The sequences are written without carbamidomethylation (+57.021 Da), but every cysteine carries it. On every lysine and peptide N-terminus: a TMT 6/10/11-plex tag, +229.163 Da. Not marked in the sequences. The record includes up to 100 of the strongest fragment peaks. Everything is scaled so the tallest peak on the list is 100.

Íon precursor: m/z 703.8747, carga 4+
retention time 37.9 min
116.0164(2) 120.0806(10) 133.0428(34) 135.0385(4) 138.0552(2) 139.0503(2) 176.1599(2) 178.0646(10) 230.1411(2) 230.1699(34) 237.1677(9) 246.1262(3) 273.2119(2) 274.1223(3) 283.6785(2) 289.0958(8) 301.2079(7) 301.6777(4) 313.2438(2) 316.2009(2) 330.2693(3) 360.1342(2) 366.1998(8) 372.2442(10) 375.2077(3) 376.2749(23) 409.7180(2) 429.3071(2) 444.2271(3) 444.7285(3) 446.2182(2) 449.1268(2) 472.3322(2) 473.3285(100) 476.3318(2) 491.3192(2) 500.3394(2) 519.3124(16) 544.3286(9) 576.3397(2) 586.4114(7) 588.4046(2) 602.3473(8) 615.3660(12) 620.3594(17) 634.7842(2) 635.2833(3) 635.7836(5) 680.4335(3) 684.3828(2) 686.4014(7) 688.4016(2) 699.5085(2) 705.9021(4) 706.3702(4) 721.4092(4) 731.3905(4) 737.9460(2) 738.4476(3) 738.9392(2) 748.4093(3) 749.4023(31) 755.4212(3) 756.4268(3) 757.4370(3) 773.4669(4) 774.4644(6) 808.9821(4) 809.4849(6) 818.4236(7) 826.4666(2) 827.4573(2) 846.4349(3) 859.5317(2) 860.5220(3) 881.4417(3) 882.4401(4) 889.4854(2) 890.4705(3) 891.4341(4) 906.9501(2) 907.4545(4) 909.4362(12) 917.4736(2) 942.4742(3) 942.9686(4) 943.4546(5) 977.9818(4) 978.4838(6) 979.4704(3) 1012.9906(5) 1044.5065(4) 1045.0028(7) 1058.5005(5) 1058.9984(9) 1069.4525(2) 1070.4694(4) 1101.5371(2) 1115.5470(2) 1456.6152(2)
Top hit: AAFTECCQAADKAACLLPK
Assignment confidence: high
Mass error: +0.2 ppm
Bonds covered: 10 of 18
Protein match: Albumin (ALB, P02768)
Precursor neutral mass: 2811.470 Da
Assignments: imm F 120.0806, imm C(cam) 133.0428, cleaved tag 230.1699, y2++ 237.1677, internal CL-CO 246.1262, a1 273.2119, internal CL 274.1223, internal CQ 289.0958, b1 301.2079, internal CQA 360.1342, b2 372.2442, y1 376.2749, internal CCQ 449.1268, y2 473.3285, a3 491.3192, internal KAA 500.3394, b3 519.3124, internal ADK 544.3286, y3 586.4114, b4-H2O 602.3473, internal AADK 615.3660, b4 620.3594, a5 721.4092, b5-H2O 731.3905, b5 749.4023, y5 859.5317, a6 881.4417, b6 909.4362

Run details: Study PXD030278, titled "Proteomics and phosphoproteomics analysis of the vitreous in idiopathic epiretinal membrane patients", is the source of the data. Species of origin: Homo sapiens. The sample: material: vitreous humor. Protease used: trypsin. Spectra were acquired by HCD fragmentation; the instrument was Orbitrap Exploris 480.